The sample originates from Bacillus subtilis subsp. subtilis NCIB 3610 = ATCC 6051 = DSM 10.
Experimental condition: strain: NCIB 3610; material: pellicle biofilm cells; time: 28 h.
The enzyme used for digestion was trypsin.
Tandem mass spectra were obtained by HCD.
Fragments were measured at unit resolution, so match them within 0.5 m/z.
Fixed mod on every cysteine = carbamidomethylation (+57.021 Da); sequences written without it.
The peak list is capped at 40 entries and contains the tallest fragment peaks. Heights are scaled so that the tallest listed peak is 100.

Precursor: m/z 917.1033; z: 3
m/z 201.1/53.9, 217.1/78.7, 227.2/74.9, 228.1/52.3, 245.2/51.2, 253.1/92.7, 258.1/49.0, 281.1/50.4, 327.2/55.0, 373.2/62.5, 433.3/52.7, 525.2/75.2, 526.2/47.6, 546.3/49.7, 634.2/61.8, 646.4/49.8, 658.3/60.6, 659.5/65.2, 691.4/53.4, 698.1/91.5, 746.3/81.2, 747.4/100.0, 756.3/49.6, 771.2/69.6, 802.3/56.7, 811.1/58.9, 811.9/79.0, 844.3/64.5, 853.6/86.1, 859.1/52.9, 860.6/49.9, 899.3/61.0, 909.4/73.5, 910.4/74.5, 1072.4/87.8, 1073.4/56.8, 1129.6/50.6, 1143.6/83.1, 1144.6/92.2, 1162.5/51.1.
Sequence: KLFDEMEEDQEVLAYYSLLEER (0.90)
Modifications: none
Precursor error: +1.5 ppm
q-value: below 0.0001
Species: Bacillus subtilis
Residues the ladder does not order: K1-E11, E20-R22
Fragment assignments:
433.3,y3
546.3,y4
659.5,y5
746.3,y6
909.4,y7
1072.4,y8
1143.6,y9
698.1,b11++
747.4,b12++
1073.4,y8 isotope